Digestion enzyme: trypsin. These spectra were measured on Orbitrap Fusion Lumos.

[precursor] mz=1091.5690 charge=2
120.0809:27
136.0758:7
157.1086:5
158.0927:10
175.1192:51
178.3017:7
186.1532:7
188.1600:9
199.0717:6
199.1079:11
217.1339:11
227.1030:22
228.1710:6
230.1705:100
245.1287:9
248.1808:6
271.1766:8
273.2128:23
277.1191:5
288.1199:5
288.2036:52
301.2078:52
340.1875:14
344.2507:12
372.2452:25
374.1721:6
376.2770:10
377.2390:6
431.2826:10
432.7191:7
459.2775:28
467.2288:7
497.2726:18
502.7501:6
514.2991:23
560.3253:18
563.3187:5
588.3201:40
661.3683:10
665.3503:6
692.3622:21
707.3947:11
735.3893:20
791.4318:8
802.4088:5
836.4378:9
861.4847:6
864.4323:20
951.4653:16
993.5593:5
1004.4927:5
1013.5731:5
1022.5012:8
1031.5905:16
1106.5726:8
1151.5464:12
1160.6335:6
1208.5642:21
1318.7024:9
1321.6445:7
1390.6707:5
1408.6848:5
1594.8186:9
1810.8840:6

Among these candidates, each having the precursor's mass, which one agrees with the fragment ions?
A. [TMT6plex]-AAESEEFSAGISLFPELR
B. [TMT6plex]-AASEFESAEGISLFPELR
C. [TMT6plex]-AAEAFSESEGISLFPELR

B
Ion matches (b and y): 15 for A, 22 for B and 15 for C.

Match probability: 99%
Ion assignments:
120.0809: immonium F
157.1086: y1-18
158.0927: y1-17
175.1192: y1
199.1079: int PE-28
217.1339: int FP-28
227.1030: int PE
230.1705: whole tag
245.1287: int FP
271.1766: y2-17
273.2128: a1
277.1191: int EF
288.1199: int ASE
288.2036: y2
301.2078: b1
340.1875: int PEL
344.2507: a2
372.2452: b2
374.1721: int FPE
431.2826: a3
459.2775: b3
497.2726: y4-17
514.2991: y4
560.3253: a4
588.3201: b4
661.3683: y5
707.3947: a5
735.3893: b5
836.4378: a6
861.4847: y7
864.4323: b6
951.4653: b7
1004.4927: b8-18
1013.5731: y9-18
1022.5012: b8
1031.5905: y9
1151.5464: b9
1160.6335: y10
1208.5642: b10
1318.7024: y12
1321.6445: b11
1390.6707: b12-18
1408.6848: b12
1594.8186: y14
1810.8840: y16